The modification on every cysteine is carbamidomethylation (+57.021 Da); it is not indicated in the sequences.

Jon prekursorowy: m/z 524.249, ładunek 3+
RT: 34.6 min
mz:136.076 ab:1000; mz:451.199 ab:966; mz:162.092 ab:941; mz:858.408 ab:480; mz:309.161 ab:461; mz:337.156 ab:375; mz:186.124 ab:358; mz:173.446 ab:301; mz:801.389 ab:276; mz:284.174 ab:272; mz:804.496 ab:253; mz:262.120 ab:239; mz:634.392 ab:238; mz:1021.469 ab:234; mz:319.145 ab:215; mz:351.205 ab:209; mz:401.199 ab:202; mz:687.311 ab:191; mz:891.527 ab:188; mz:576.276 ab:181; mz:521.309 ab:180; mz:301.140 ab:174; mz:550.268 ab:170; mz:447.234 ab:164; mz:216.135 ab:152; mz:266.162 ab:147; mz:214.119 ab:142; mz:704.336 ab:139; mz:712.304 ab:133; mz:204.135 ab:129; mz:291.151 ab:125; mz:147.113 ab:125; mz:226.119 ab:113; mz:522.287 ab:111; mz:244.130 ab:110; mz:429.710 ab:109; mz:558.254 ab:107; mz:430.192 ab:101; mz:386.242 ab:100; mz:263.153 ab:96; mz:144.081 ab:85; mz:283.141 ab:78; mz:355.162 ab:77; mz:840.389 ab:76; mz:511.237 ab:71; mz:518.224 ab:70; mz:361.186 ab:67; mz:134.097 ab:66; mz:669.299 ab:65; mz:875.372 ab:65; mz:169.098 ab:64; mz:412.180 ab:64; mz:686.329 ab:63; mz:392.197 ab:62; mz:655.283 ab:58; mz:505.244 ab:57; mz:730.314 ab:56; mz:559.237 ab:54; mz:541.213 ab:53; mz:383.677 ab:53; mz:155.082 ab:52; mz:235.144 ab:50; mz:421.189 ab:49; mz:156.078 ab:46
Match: (+42.01)-FFNVYGPQEYHK (prob. 0.90)
Intensity explained: 71% | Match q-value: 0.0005 | From protein: ADP-L-glycero-D-manno-heptose-6-epimerase (hldD, Q8RIA5) | Position in protein: 171-182 | Species: Fusobacterium nucleatum | Measured neutral mass: 1569.725 Da | Residues whose order the peaks leave open: F1-F2
Assigned peaks:
mz:136.076 ab:1000 [Imm-Y]; mz:451.199 ab:966 [b3]; mz:162.092 ab:941 [a1]; mz:858.408 ab:480 [y7]; mz:309.161 ab:461 [a2]; mz:337.156 ab:375 [b2]; mz:186.124 ab:358 [NV-28 internal]; mz:173.446 ab:301 [?]; mz:801.389 ab:276 [y6]; mz:284.174 ab:272 [y2]; mz:804.496 ab:253 [?]; mz:262.120 ab:239 [FN internal]; mz:634.392 ab:238 [?]; mz:1021.469 ab:234 [y8]; mz:319.145 ab:215 [b2-18]; mz:351.205 ab:209 [?]; mz:401.199 ab:202 [y6(2+)]; mz:687.311 ab:191 [y5-17]; mz:891.527 ab:188 [?]; mz:576.276 ab:181 [y4]; mz:521.309 ab:180 [?]; mz:301.140 ab:174 [?]; mz:550.268 ab:170 [b4]; mz:447.234 ab:164 [y3]; mz:216.135 ab:152 [?]; mz:266.162 ab:147 [y2-18]; mz:214.119 ab:142 [NV internal]; mz:704.336 ab:139 [y5]; mz:712.304 ab:133 [?]; mz:204.135 ab:129 [?]; mz:291.151 ab:125 [?]; mz:147.113 ab:125 [y1]; mz:226.119 ab:113 [PQ internal]; mz:522.287 ab:111 [?]; mz:244.130 ab:110 [?]; mz:429.710 ab:109 [y7(2+)]; mz:558.254 ab:107 [?]; mz:430.192 ab:101 [?]; mz:386.242 ab:100 [?]; mz:263.153 ab:96 [?]; mz:144.081 ab:85 [?]; mz:283.141 ab:78 [GPQ internal]; mz:355.162 ab:77 [PQE internal]; mz:840.389 ab:76 [y7-18]; mz:511.237 ab:71 [y8(2+)]; mz:518.224 ab:70 [PQEY internal]; mz:361.186 ab:67 [FNV internal]; mz:134.097 ab:66 [?]; mz:669.299 ab:65 [?]; mz:875.372 ab:65 [?]; mz:169.098 ab:64 [?]; mz:412.180 ab:64 [GPQE internal]; mz:686.329 ab:63 [y5-18]; mz:392.197 ab:62 [y6-18(2+)]; mz:655.283 ab:58 [PQEYH internal]; mz:505.244 ab:57 [?]; mz:730.314 ab:56 [?]; mz:559.237 ab:54 [?]; mz:541.213 ab:53 [?]; mz:383.677 ab:53 [?]; mz:155.082 ab:52 [GP internal]; mz:235.144 ab:50 [?]; mz:421.189 ab:49 [y7-17(2+)]; mz:156.078 ab:46 [?]

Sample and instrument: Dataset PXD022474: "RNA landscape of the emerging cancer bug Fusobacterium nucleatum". The sample was obtained from Fusobacterium nucleatum subsp. nucleatum ATCC 23726. Recorded for this sample: strain: ATCC 23726. Protein digestion was performed with trypsin. MS2 spectra: HCD, acquired on Orbitrap Fusion.